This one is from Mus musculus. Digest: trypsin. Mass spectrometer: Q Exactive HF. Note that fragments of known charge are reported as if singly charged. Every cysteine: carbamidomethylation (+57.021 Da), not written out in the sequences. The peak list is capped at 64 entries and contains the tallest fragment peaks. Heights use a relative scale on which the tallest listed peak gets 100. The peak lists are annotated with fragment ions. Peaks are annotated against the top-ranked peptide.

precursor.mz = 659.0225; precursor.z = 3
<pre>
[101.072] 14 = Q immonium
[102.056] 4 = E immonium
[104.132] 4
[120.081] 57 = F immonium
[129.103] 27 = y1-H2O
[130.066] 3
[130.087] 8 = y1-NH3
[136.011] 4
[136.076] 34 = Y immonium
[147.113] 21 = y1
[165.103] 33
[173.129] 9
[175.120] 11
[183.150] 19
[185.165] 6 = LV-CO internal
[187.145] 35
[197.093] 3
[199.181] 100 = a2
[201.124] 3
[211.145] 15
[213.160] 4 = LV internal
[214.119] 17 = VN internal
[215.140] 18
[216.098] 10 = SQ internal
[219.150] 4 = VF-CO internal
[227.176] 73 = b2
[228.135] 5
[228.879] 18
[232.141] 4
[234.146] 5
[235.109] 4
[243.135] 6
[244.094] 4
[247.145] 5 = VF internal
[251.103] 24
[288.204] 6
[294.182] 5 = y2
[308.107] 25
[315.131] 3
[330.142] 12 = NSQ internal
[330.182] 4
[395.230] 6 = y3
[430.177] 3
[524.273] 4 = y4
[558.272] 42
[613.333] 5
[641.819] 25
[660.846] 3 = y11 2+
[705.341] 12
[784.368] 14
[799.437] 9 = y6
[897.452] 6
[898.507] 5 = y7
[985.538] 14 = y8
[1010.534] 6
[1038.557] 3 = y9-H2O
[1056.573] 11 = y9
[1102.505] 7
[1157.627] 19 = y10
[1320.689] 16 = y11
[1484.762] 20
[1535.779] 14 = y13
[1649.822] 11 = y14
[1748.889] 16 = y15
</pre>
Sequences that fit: {"ILVNSQYTASVFKETFK": "99%"}
Elemental formula: C92H143N21O27; Calculated mass: 1974.0462 Da; Share of listed intensity explained: 57%; Order taken from the database: S5-Q6, F12-K13